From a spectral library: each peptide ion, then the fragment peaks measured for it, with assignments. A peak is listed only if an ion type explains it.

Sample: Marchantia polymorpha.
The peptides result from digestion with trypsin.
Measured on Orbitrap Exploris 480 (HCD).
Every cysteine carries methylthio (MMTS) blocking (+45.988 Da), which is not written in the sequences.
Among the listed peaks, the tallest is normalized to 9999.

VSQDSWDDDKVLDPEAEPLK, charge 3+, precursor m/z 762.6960
129.102 | 3784 [y1-H2O]
130.086 | 922 [y1-NH3]
147.113 | 1787 [y1]
159.092 | 1261 [immonium W]
159.113 | 2459 [a2]
169.097 | 417 [b2-H2O]
183.149 | 1039 [internal PL-CO]
187.108 | 1671 [b2]
198.087 | 478 [internal SQ-H2O]
211.144 | 936 [internal PL]
216.098 | 1918 [internal SQ]
227.103 | 444 [internal PE]
244.092 | 905 [internal QD]
244.129 | 463 [internal DK]
260.197 | 756 [y2]
297.156 | 650 [b3-H2O]
331.125 | 1146 [internal SQD]
339.239 | 476 [y3-H2O]
357.249 | 6845 [y3]
392.215 | 1463 [y7(2+)]
427.182 | 967 [internal PEAE]
468.281 | 623 [y4-H2O]
486.292 | 473 [y4]
557.328 | 1288 [y5]
783.424 | 9999 [y7]
792.393 | 845 [y14(2+)]
885.433 | 522 [y15(2+)]
898.450 | 2705 [y8]
928.947 | 1343 [y16(2+)]
986.463 | 1260 [y17(2+)]
986.961 | 1822 [y17(2+) isotope]
1011.535 | 2946 [y9]
1041.978 | 454 [y18-NH3(2+)]
1042.483 | 636 [y18-NH3(2+) isotope]
1094.007 | 1193 [y19(2+)]
1110.605 | 1467 [y10]
1176.481 | 670 [b10]
1238.698 | 431 [y11]
1353.732 | 489 [y12]
1583.780 | 534 [y14]
Estimated probability: 0.99

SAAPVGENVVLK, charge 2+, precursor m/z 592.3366
129.102 | 1077 [y1-H2O]
130.086 | 937 [y1-NH3]
131.081 | 4253 [a2]
141.102 | 1037 [internal AP-CO]
147.112 | 1647 [y1]
157.097 | 200 [internal VG]
159.076 | 9960 [b2]
169.097 | 1308 [internal AP]
169.133 | 6430 [internal PV-CO]
186.124 | 211 [internal NV-CO]
197.128 | 2297 [internal PV]
212.103 | 248 [b3-H2O]
214.118 | 211 [internal NV]
230.113 | 1916 [b3]
242.185 | 222 [y2-H2O]
254.149 | 269 [internal PVG]
260.196 | 1568 [y2]
268.165 | 242 [internal APV]
301.113 | 517 [internal GEN]
313.186 | 349 [internal NVV]
327.165 | 409 [b4]
359.264 | 978 [y3]
383.192 | 750 [internal PVGE]
400.182 | 1478 [internal VGEN]
458.333 | 295 [y4]
477.783 | 7900 [y9(2+)]
497.234 | 743 [internal PVGEN]
513.304 | 567 [y10(2+)]
572.375 | 729 [y5]
596.303 | 2486 [internal PVGENV]
701.418 | 599 [y6]
758.439 | 9999 [y7]
857.507 | 5058 [y8]
954.560 | 5634 [y9]
1025.595 | 627 [y10]
Estimated probability: 0.99

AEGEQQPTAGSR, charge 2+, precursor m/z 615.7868
129.066 | 288 [internal AG]
158.093 | 206 [y1-NH3]
159.076 | 717 [internal EG-CO]
173.092 | 2173 [a2]
175.119 | 414 [y1]
187.071 | 1411 [internal EG]
201.087 | 1817 [b2]
240.098 | 883 [b3-H2O]
257.125 | 723 [internal QQ]
258.108 | 1373 [b3]
262.151 | 206 [y2]
294.659 | 326 [y6(2+)]
297.119 | 283 [internal GEQ-H2O]
298.103 | 367 [internal EGE-H2O]
315.129 | 762 [internal GEQ]
316.115 | 179 [internal EGE]
319.171 | 701 [y3]
368.155 | 231 [internal EQQ-H2O]
369.140 | 349 [b4-H2O]
386.169 | 171 [internal EQQ]
387.151 | 508 [b4]
390.209 | 497 [y4]
413.711 | 373 [y8-H2O(2+)]
414.203 | 158 [y8-NH3(2+)]
443.190 | 328 [internal GEQQ]
491.255 | 410 [y5]
497.198 | 224 [b5-H2O]
515.211 | 211 [b5]
570.300 | 418 [y6-H2O]
571.282 | 502 [y6-NH3]
588.309 | 9999 [y6]
625.258 | 211 [b6-H2O]
698.357 | 464 [y7-H2O]
699.341 | 892 [y7-NH3]
716.367 | 2571 [y7]
827.400 | 947 [y8-NH3]
844.425 | 1860 [y8]
973.467 | 388 [y9]
1013.465 | 247 [y10-NH3]
1030.490 | 2250 [y10]
Estimated probability: 0.99